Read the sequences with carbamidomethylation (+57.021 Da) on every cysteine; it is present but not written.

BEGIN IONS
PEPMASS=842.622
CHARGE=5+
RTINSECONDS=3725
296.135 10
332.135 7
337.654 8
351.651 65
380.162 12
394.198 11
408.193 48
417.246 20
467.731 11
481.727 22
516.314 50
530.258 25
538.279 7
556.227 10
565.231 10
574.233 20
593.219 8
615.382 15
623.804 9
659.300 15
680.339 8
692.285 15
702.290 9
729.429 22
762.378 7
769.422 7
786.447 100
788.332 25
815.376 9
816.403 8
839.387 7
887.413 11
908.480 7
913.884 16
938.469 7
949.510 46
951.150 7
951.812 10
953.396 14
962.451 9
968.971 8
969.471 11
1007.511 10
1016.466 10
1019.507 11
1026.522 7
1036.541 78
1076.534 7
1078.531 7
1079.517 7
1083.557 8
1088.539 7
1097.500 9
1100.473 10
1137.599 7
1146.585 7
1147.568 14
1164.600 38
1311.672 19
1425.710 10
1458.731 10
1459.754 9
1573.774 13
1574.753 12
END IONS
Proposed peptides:
- HPDSHQLFIGNLPHEVDKSELK[Glutaryl]DFFQSYGNVVELR 75%
- HPDSHQLFIGNLPHEVDK[Glutaryl]SELKDFFQSYGNVVELR 10%
Protein: Ras GTPase-activating protein-binding protein 1 (G3BP1, Q13283)
Organism: Homo sapiens
Fragment assignments, taking the likeliest candidate: 332.135 -> b3-H2O | 351.651 -> b6(2+) | 408.193 -> b7(2+) | 417.246 -> y3 | 481.727 -> b8(2+) | 516.314 -> y4 | 556.227 -> b5-H2O | 574.233 -> b5 | 615.382 -> y5 | 623.804 -> b11(2+) | 680.339 -> b12(2+) | 702.290 -> b6 | 729.429 -> y6 | 769.422 -> y7-NH3 | 786.447 -> y7 | 815.376 -> b7 | 949.510 -> y8 | 962.451 -> b8 | 968.971 -> b17(2+) | 969.471 -> b17(2+) 13C | 1019.507 -> y9-NH3 | 1026.522 -> y25(3+) | 1036.541 -> y9 | 1076.534 -> b19(2+) | 1146.585 -> y10-H2O | 1147.568 -> y10-NH3 | 1164.600 -> y10 | 1311.672 -> y11 | 1425.710 -> y23(2+) | 1458.731 -> y12 | 1573.774 -> y13

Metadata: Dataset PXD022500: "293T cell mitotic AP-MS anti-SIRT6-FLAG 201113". The sample was prepared from Homo sapiens. Sample details: strain: HEK293T; material: cells; treatment: paclitaxel (mitotic arrest); time: mitosis; medium: DMEM with 10% fetal bovine serum; extract: anti-FLAG immunoprecipitation, in-gel digest. Cleaved with trypsin. For these measurements the instrument was Q Exactive HF and fragmentation was done by HCD.